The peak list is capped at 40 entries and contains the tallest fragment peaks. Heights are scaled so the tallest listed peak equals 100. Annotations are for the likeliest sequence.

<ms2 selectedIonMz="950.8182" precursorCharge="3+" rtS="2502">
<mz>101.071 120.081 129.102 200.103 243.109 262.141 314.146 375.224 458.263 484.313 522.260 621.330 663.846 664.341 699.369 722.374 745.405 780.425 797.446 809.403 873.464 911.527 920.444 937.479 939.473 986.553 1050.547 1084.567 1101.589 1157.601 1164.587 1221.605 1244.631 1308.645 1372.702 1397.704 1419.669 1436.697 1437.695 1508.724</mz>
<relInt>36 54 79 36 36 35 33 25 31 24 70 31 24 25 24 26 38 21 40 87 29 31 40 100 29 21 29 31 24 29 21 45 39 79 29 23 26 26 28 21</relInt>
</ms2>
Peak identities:
- y2 +DK, 262.14
- y3 +L, 375.22
- y4 +M[+15.9949], 522.26
- y5 +V, 621.33
- y6 +T, 722.37
- y7 +S, 809.40
- y8 +Q, 937.48
- y9 +I, 1050.55
- y10 +N, 1164.59
- y11 +G, 1221.61
- y12 +S, 1308.65
- y13 +Q, 1436.70
- b4, 484.31
- b7 +NAQ, 797.45
- b9 +R[+0.9840]F, 1101.59
- y1-H2O, 129.10
- y4-CH4SO, 458.26
- y7-CH4SO, 745.41
- y8-CH4SO, 873.46
- y8-NH3, 920.44
- y9-CH4SO, 986.55
- y13-CH4SO, 1372.70
- y13-NH3, 1419.67
- b7-NH3, 780.43
- b9-NH3, 1084.57
- b11-NH3 2+, 663.85
- b12-NH3, 1397.70
- b12-NH3 2+, 699.37
- AQ internal, 200.10
- NQ internal, 243.11
- NAQ internal, 314.15
- imm. Q, 101.07
- imm. F, 120.08
- y13 isotope, 1437.70
Shortlist:
* KILENAQR[+0.9840]FNQAQSGNIQSTVM[+15.9949]LDK, 90%
Modified residues: citrullination on R8 and oxidation on M22
Elemental formula: C120H200N36O42S
Calculated monoisotopic mass: 2849.4342 Da
Precursor mass error: -0.5 ppm
Source protein: Signal transducer and activator of transcription 1-alpha/beta (STAT1, P42224)
Observed mass: 2849.433 Da

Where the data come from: Cleavage enzyme: trypsin. MS/MS on Q Exactive, fragmentation by HCD.